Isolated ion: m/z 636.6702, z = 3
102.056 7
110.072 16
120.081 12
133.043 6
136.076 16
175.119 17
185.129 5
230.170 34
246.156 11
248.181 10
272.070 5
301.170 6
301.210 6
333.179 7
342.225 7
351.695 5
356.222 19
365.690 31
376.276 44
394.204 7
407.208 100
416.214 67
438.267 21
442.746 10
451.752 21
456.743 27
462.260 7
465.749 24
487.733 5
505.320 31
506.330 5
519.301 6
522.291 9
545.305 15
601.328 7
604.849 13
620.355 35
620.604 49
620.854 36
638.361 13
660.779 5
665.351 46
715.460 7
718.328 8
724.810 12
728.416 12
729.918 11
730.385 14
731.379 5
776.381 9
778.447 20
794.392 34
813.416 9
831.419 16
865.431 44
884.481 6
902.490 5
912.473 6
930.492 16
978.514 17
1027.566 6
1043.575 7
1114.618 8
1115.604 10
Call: (tmt)-AHYETVLAEC(cam)EK(tmt)
Match probability: 99%
Mods: a TMT 6/10/11-plex tag on the N-terminus, carbamidomethylation on C10 and a TMT 6/10/11-plex tag on K12
Formula: C78[13C]8H136N18[15N]2O26S
Theoretical neutral mass: 1906.9864 Da
Mass error: +1.2 ppm
Order not fixed by the main ion series: none
Peak assignments:
immonium E: 102.056
immonium H: 110.072
immonium C(cam): 133.043
immonium Y: 136.076
LA internal: 185.129
tag ion: 230.170
b3²⁺: 301.170
b1: 301.210
y3²⁺: 333.179
b4²⁺: 365.690
y1: 376.276
b5-H2O²⁺: 407.208
b5²⁺: 416.214
b2: 438.267
b6-H2O²⁺: 456.743
b6²⁺: 465.749
y2: 505.320
b7²⁺: 522.291
b3: 601.328
y3: 665.351
y4-H2O: 776.381
y4: 794.392
b5-H2O: 813.416
b5: 831.419
y5: 865.431
a6: 902.490
b6-H2O: 912.473
b6: 930.492
y6: 978.514
b7: 1043.575
b8: 1114.618

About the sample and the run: Sample from Rattus norvegicus. Recorded for this sample: material: adenohypophysis; multiplexed conditions: negative control and GnRH (gonadorelin) treated. Protease: trypsin. The instrument was Q Exactive HF, and the fragmentation method was HCD.